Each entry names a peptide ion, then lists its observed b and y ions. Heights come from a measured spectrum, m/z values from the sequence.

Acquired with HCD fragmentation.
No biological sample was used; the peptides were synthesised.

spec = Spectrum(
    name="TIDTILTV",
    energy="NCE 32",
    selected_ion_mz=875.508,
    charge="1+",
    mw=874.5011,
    peak_list=[(215.139, 80, "b2"), (219.134, 9, "y2"), (330.166, 63, "b3"), (332.218, 4, "y3"), (431.214, 100, "b4"), (544.298, 31, "b5"), (657.382, 5, "b6"), (758.429, 4, "b7")]
)

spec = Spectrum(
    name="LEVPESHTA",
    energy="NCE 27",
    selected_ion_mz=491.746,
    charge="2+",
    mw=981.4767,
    peak_list=[(243.134, 100, "b2"), (321.148, 16, "y6^2+"), (328.162, 3, "y3"), (342.202, 14, "b3"), (370.682, 13, "y7^2+"), (415.194, 5, "y4"), (544.236, 3, "y5"), (641.289, 94, "y6"), (740.357, 31, "y7"), (869.400, 4, "y8")]
)

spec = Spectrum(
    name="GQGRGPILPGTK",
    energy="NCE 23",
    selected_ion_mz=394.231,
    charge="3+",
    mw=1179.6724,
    peak_list=[(147.113, 2, "y1"), (186.087, 10, "b2"), (201.621, 29, "y4^2+"), (248.160, 3, "y2"), (258.163, 4, "y5^2+"), (277.146, 1, "b6^2+"), (305.182, 6, "y3"), (333.688, 5, "b7^2+"), (363.231, 1, "y7^2+"), (390.230, 6, "b8^2+"), (399.210, 1, "b4"), (402.235, 86, "y4"), (456.231, 1, "b5"), (498.303, 100, "y10^2+"), (515.319, 13, "y5"), (628.403, 2, "y6"), (666.368, 19, "b7"), (779.452, 7, "b8")]
)

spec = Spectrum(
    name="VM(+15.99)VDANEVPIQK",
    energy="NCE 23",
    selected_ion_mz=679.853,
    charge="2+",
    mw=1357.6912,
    peak_list=[(147.113, 6, "y1"), (247.111, 57, "b2"), (275.171, 7, "y2"), (346.180, 17, "b3"), (388.255, 2, "y3"), (461.206, 9, "b4"), (485.308, 100, "y4"), (532.244, 7, "b5"), (556.801, 1, "y10^2+"), (584.377, 12, "y5"), (630.319, 13, "y11^2+"), (646.286, 4, "b6"), (713.419, 6, "y6"), (775.329, 12, "b7"), (827.462, 13, "y7"), (874.398, 26, "b8"), (898.499, 10, "y8"), (1013.526, 24, "y9"), (1084.534, 2, "b10"), (1112.595, 44, "y10"), (1212.593, 2, "b11")]
)

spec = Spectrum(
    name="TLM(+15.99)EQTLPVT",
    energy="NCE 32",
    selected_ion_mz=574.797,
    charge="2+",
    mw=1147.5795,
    peak_list=[(120.066, 53, "y1"), (215.139, 18, "b2"), (316.187, 100, "y3"), (362.174, 10, "b3"), (429.271, 5, "y4"), (491.217, 12, "b4"), (619.276, 23, "b5"), (720.323, 51, "b6"), (833.407, 30, "b7")]
)

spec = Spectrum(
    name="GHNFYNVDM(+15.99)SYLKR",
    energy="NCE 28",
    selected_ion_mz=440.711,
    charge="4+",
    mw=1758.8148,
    peak_list=[(175.119, 29, "y1"), (195.088, 31, "b2"), (290.184, 1, "y4^2+"), (303.214, 11, "y2"), (309.131, 60, "b3"), (310.135, 8, "b5^2+"), (333.700, 6, "y5^2+"), (343.180, 2, "y8^3+"), (367.156, 2, "b6^2+"), (407.218, 45, "y6^2+"), (416.298, 13, "y3"), (456.199, 93, "b4"), (464.731, 100, "y7^2+"), (514.266, 56, "y8^2+"), (571.287, 45, "y9^2+"), (579.361, 17, "y4"), (619.262, 18, "b5"), (666.393, 37, "y5"), (733.305, 21, "b6"), (813.429, 8, "y6"), (928.456, 17, "y7")]
)

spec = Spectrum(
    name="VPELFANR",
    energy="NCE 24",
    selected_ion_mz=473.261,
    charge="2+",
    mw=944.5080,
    peak_list=[(197.128, 5, "b2"), (326.171, 3, "b3"), (360.199, 3, "y3"), (423.727, 100, "y7^2+"), (439.255, 2, "b4"), (507.267, 8, "y4"), (620.352, 8, "y5"), (749.394, 9, "y6"), (846.447, 5, "y7")]
)

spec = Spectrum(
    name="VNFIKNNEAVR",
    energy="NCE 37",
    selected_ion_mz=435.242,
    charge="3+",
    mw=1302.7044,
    peak_list=[(175.119, 59, "y1"), (214.119, 31, "b2"), (274.187, 22, "y2"), (345.224, 58, "y3"), (361.187, 4, "b3"), (415.730, 37, "b7^2+"), (472.270, 8, "y8^2+"), (474.271, 19, "b4"), (545.804, 2, "y9^2+"), (588.310, 33, "y5"), (602.825, 2, "y10^2+"), (702.353, 100, "y6"), (830.452, 79, "b7"), (943.532, 19, "y8")]
)

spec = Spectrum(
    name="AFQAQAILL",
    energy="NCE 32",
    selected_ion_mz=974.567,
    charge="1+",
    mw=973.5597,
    peak_list=[(219.113, 21, "b2"), (245.186, 5, "y2"), (347.171, 80, "b3"), (358.270, 1, "y3"), (418.208, 64, "b4"), (546.267, 35, "b5"), (617.304, 100, "b6"), (730.388, 27, "b7"), (843.472, 5, "b8")]
)

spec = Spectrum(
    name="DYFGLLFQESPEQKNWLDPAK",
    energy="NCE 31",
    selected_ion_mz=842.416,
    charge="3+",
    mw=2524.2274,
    peak_list=[(147.113, 12, "y1"), (218.150, 8, "y2"), (279.098, 45, "b2"), (315.203, 100, "y3"), (426.166, 10, "b3"), (430.230, 19, "y4"), (483.187, 27, "b4"), (543.314, 6, "y5"), (596.271, 14, "b5"), (663.346, 17, "y11^2+"), (706.862, 16, "y12^2+"), (709.356, 4, "b6"), (729.393, 9, "y6"), (771.383, 10, "y13^2+"), (835.413, 15, "y14^2+"), (843.436, 14, "y7"), (908.947, 48, "y15^2+"), (965.489, 36, "y16^2+"), (971.531, 7, "y8"), (1022.031, 7, "y17^2+"), (1050.542, 28, "y18^2+"), (1099.589, 6, "y9"), (1124.076, 18, "y19^2+"), (1228.632, 4, "y10"), (1325.685, 29, "y11"), (1412.717, 16, "y12"), (1541.759, 8, "y13"), (1669.818, 3, "y14"), (1816.886, 2, "y15")]
)

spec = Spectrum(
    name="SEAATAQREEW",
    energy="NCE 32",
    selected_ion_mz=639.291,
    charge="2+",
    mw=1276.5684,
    peak_list=[(205.097, 15, "y1"), (217.082, 100, "b2"), (288.119, 67, "b3"), (359.156, 8, "b4"), (460.204, 5, "b5"), (619.283, 16, "y4"), (747.342, 30, "y5"), (815.401, 4, "b8"), (818.379, 58, "y6"), (919.427, 81, "y7"), (944.443, 6, "b9"), (990.464, 50, "y8"), (1061.501, 52, "y9"), (1073.486, 15, "b10")]
)

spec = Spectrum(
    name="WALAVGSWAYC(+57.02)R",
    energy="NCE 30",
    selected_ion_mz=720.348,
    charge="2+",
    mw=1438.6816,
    peak_list=[(175.119, 4, "y1"), (258.124, 54, "b2"), (335.150, 4, "y2"), (371.208, 28, "b3"), (442.245, 14, "b4"), (498.213, 7, "y3"), (499.729, 2, "y8^2+"), (541.313, 5, "b5"), (569.250, 10, "y4"), (598.335, 1, "b6"), (755.329, 12, "y5"), (842.361, 15, "y6"), (899.383, 100, "y7"), (998.451, 50, "y8"), (1069.488, 45, "y9"), (1182.572, 33, "y10"), (1253.609, 10, "y11")]
)

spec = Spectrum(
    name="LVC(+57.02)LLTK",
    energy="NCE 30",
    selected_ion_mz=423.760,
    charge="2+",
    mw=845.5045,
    peak_list=[(147.113, 7, "y1"), (213.160, 15, "b2"), (248.160, 19, "y2"), (317.683, 3, "y5^2+"), (361.245, 17, "y3"), (367.217, 2, "y6^2+"), (373.190, 12, "b3"), (474.329, 10, "y4"), (486.274, 3, "b4"), (634.359, 100, "y5"), (733.428, 36, "y6")]
)